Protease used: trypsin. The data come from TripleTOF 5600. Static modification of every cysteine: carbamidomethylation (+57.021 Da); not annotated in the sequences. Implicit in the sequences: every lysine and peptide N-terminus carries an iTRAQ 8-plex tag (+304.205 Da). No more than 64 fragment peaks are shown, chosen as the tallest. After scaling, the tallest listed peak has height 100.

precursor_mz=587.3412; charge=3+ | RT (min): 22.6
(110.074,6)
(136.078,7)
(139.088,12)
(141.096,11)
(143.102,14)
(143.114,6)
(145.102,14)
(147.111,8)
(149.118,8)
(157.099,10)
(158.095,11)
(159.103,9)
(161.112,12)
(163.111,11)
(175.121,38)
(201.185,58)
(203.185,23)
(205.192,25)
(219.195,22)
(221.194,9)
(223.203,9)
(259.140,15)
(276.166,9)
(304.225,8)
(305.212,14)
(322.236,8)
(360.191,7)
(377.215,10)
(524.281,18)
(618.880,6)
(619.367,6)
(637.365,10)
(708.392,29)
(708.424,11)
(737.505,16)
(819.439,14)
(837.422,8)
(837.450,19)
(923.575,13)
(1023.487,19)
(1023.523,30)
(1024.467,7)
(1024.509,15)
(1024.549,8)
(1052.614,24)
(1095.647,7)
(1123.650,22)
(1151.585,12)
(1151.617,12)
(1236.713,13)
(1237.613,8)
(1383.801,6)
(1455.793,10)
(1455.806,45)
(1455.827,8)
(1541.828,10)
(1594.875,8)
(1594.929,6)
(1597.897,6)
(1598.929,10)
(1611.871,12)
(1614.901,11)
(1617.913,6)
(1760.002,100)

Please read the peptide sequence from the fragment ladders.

A neutral mass of 1759.002 Da follows from the precursor at m/z 587.3412 with charge 3+.

The y-ion series, read from the C-terminus, with a start of 19.018 (water plus a proton):
y1 175.121: +156.103 = R
y2 276.166: +101.045 = T
y3 377.215: +101.049 = T
y4 524.281: +147.066 = F
y5 637.365: +113.084 = L/I
y6 708.392: +71.027 = A
y7 837.450: +129.058 = E
y(n) 1023.523: +186.073 = a gap (could be W, or A + D, or E + G, in either order)
From: last y ion; to: whole peptide (MH+); difference: 736.49 = K(+304.21) with the terminal +304.21

b ladder from the N-terminus, baseline proton = 1.007:
b1 737.505: +736.498 = K(+304.21) with the terminal +304.21
b(n) 923.575: +186.070 = a gap (could be W, or A + D, or E + G, in either order)
b(n) 1052.614: +129.039 = E
b(n) 1123.650: +71.036 = A
b(n) 1383.801: +260.151 = a gap (could be F + L/I, in either order)
What remains between the final b ion and the whole peptide (MH+, less water)? 358.20 = a gap that this step does not resolve

Putting the steps together: K[gap 186.070]EALFTTR. This is not a full sequence. L is written for L/I.

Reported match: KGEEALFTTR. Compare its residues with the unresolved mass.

GE weighs 186.064, for the gap of 186.070.
Whole peptide: calculated 1759.009 Da, measured 1759.002.

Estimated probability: 0.99
Peak annotations: y1-NH3 = 158.095; y1 = 175.121; y2-NH3 = 259.140; y2 = 276.166; whole tag = 305.212; y3-NH3 = 360.191; y3 = 377.215; y4 = 524.281; b6²⁺ = 618.880; y5-H2O = 619.367; y5 = 637.365; y6 = 708.392; b1 = 737.505; y7-H2O = 819.439; y7 = 837.450; b3 = 923.575; y9 = 1023.523; b4 = 1052.614; b5 = 1123.650; b7 = 1383.801; precursor = 1760.002